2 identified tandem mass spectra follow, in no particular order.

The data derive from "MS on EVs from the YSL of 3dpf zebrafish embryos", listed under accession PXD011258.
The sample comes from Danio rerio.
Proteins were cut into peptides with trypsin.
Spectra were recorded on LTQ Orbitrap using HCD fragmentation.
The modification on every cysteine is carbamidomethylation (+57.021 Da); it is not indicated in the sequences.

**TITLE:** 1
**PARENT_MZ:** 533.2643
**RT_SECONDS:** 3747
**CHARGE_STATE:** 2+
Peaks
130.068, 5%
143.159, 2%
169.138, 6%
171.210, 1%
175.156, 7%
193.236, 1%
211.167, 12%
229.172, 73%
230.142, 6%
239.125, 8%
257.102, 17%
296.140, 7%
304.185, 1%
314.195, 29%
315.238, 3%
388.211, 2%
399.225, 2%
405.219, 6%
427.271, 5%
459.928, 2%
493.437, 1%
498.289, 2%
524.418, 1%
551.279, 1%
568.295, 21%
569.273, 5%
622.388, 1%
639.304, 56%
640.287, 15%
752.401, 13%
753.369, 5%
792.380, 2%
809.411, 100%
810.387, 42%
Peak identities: [(405.219, "y3+ +TER"), (568.295, "y4+ +Y"), (639.304, "y5+ +A"), (752.401, "y6+ +L"), (809.411, "y7+ +G"), (792.380, "y7-NH3+")]
Candidate: [+42.0106]-DVGLAYTER
Assignment confidence: fairly confident, 85%
Modified residues: acetylation on the N-terminus | Share of listed intensity explained: 43% | Bond coverage: 5 of 8 | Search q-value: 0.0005 | Observed mass: 1064.514 Da

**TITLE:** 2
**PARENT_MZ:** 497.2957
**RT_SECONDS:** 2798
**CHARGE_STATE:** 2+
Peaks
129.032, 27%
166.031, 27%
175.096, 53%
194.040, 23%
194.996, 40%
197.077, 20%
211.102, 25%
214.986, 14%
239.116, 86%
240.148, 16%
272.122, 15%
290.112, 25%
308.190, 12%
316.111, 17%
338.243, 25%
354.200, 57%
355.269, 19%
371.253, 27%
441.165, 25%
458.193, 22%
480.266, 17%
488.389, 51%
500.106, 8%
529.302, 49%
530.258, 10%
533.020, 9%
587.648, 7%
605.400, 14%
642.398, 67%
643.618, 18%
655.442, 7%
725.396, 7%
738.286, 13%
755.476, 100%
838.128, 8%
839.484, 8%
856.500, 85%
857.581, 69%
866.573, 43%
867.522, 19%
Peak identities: [(371.253, "y3+ +PVR"), (529.302, "y5+ +AS"), (642.398, "y6+ +L"), (755.476, "y7+ +L"), (856.500, "y8+ +T"), (239.116, "b2+ +HT"), (354.200, "y3-NH3+"), (839.484, "y8-NH3+")]
Candidate: HTLLASPVR
Assignment confidence: confident, 99%
Modified residues: none | Share of listed intensity explained: 40% | Bond coverage: 5 of 8 | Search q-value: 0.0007 | Observed mass: 992.577 Da | Peptide ends: one end was not made by the enzyme